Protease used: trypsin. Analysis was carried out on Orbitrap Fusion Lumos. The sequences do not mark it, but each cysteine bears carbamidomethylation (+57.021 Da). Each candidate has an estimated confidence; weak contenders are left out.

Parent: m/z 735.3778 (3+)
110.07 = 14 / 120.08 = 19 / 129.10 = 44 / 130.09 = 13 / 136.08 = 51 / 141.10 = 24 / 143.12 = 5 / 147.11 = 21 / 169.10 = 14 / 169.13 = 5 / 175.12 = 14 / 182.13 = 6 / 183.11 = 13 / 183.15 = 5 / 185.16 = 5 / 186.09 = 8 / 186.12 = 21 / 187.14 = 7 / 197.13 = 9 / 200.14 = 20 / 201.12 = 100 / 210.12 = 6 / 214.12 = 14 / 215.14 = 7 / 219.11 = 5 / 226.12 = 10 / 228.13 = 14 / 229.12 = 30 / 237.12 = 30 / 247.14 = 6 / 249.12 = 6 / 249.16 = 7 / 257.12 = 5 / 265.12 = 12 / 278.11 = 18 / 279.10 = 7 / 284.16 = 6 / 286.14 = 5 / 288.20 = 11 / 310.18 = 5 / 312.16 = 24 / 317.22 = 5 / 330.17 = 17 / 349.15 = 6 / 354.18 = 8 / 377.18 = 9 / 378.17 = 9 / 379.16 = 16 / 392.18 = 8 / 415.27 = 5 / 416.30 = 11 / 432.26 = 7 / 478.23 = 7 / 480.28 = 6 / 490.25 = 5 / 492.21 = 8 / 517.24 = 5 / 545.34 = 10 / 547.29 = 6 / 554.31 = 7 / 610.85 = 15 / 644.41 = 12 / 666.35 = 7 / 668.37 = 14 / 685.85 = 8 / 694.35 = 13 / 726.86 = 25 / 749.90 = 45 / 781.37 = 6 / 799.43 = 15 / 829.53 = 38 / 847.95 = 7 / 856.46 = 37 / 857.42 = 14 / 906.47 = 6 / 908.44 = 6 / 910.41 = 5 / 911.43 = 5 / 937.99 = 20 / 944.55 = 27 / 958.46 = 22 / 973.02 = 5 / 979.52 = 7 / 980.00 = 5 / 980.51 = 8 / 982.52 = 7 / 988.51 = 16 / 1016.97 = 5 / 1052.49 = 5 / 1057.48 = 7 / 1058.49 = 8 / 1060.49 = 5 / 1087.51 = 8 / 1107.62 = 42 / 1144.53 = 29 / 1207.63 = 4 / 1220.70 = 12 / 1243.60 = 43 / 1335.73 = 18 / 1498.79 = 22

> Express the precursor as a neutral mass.
2203.112 Da, calculated as (m/z − 1.00728) × 3.

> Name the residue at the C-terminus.
Lysine, i.e. K.

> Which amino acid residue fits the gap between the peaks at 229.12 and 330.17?
That is a gap of 101.05, so it matches threonine (T) (residue mass 101.05).

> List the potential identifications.
DLTYNVYDIYDGKVELRK 0.99

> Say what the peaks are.
y1-H2O (129.10), y1-NH3 (130.09), Imm-Y (136.08), y1 (147.11), internal-GK (186.12), internal-LT-CO (187.14), internal-LT-H2O (197.13), y3-NH3²⁺ (200.14), a2 (201.12), internal-NV (214.12), internal-LT (215.14), b2 (229.12), internal-TY-CO (237.12), internal-TY (265.12), internal-YN (278.11), internal-YD (279.10), b3-H2O (312.16), b3 (330.17), internal-YNV (377.18), internal-VYD (378.17), internal-TYN (379.16), internal-YDI (392.18), y7²⁺ (415.27), y3 (416.30), internal-TYNV (478.23), internal-NVYD (492.21), y4 (545.34), y9²⁺ (554.31), y10²⁺ (610.85), y5 (644.41), y11²⁺ (668.37), y12²⁺ (749.90), y13²⁺ (799.43), y7 (829.53), y14-NH3²⁺ (847.95), y14²⁺ (856.46), y15²⁺ (937.99), y8 (944.55), y16-NH3²⁺ (980.00), y16²⁺ (988.51), y9 (1107.62), y10 (1220.70), y11 (1335.73), y12 (1498.79)
Probably mixed in: QVVGETYFDLSGR/2 at m/z 735.86, with y1 (175.12), b2 (228.13), y4 (432.26), y5 (547.29), y6 (694.35), y7 (857.42), y8 (958.46), y9 (1087.51), y10 (1144.53), y11 (1243.60)